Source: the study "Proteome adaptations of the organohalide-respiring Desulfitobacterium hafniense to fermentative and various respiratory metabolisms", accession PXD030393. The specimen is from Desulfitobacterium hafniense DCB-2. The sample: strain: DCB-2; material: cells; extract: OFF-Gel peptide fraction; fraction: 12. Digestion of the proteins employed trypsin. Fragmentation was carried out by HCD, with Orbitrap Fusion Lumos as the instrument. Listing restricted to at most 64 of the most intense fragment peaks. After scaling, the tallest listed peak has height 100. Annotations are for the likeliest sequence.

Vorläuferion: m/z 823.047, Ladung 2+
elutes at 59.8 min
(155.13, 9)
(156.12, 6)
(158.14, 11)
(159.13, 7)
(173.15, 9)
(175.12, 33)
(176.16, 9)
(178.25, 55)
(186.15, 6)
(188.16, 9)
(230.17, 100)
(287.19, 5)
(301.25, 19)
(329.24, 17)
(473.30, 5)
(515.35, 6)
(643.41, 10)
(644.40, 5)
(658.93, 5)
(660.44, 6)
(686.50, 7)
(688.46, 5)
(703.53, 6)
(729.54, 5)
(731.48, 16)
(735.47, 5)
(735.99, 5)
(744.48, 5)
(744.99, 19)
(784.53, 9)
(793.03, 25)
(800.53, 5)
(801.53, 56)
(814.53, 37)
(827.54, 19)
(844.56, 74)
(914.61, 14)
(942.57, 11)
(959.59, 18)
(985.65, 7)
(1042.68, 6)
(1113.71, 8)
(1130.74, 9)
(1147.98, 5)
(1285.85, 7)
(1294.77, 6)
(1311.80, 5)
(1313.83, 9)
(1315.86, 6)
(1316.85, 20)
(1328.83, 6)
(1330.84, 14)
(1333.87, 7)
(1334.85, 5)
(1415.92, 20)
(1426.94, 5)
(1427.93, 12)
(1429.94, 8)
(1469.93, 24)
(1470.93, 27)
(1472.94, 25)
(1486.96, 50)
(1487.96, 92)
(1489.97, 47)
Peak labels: tag ion 230.17, y6 844.56, b3 801.53, prec-NH3²⁺ 814.53, y1 175.12, y8 1316.85, y6-NH3 827.54, a1 301.25, y7 959.59, b1 329.24, y5 731.48, b4 914.61, y7-NH3 942.57, y4-NH3 643.41, b7 1113.71, b2 686.50, b5 985.65, y2-NH3 515.35, y4 660.44, b6 1042.68, y8²⁺ 658.93, b8²⁺ 735.99
Match: (+229.16)-VK(+229.16)DIAGAK(+229.16)R [secure]
PTMs: a TMT 6/10/11-plex tag on the N-terminus, a TMT 6/10/11-plex tag on K2 and a TMT 6/10/11-plex tag on K8 | Theoretical neutral mass: 1644.0655 Da | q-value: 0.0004 | Measured neutral mass: 1644.079 Da | Stretches of unproven order: none